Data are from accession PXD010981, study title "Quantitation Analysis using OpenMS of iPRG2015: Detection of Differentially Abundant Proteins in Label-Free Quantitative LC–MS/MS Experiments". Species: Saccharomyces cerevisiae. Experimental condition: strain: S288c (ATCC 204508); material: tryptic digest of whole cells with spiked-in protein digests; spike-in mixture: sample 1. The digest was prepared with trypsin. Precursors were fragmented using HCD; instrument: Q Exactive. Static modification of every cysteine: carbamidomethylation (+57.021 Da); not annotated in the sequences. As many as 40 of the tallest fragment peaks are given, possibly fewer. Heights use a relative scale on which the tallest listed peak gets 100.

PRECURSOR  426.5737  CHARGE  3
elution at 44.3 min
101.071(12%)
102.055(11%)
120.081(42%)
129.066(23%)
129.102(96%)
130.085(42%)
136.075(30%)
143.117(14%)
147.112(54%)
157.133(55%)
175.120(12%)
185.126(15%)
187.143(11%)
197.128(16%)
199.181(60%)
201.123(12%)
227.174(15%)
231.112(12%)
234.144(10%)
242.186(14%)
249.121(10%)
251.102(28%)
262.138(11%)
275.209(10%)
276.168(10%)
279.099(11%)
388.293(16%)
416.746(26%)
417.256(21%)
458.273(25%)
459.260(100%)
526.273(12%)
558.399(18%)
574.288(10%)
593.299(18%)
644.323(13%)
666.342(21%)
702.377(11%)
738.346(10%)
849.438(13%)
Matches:
- ILTTFKDPSQK (99%)
Molecular formula: C58H96N14O18 | Calculated monoisotopic mass: 1276.7027 Da | Error: -2.7 ppm | Explained intensity: 49% | Bond coverage: 6 of 10 | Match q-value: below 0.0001 | Organism: Saccharomyces cerevisiae | Observed mass: 1276.699 Da | Order not shown by the fragments: P8-Q10
Fragment matches:
101.071(12%) immonium Q
102.055(11%) unassigned
120.081(42%) immonium F
129.066(23%) unassigned
129.102(96%) y1-18
130.085(42%) y1-17
136.075(30%) unassigned
143.117(14%) unassigned
147.112(54%) y1
157.133(55%) unassigned
175.120(12%) unassigned
185.126(15%) unassigned
187.143(11%) unassigned
197.128(16%) unassigned
199.181(60%) a2
201.123(12%) unassigned
227.174(15%) b2
231.112(12%) unassigned
234.144(10%) unassigned
242.186(14%) unassigned
249.121(10%) unassigned
251.102(28%) unassigned
262.138(11%) unassigned
275.209(10%) unassigned
276.168(10%) unassigned
279.099(11%) unassigned
388.293(16%) unassigned
416.746(26%) unassigned
417.256(21%) unassigned
458.273(25%) unassigned
459.260(100%) y4
526.273(12%) y9^2+
558.399(18%) unassigned
574.288(10%) y5
593.299(18%) unassigned
644.323(13%) unassigned
666.342(21%) unassigned
702.377(11%) y6
738.346(10%) unassigned
849.438(13%) y7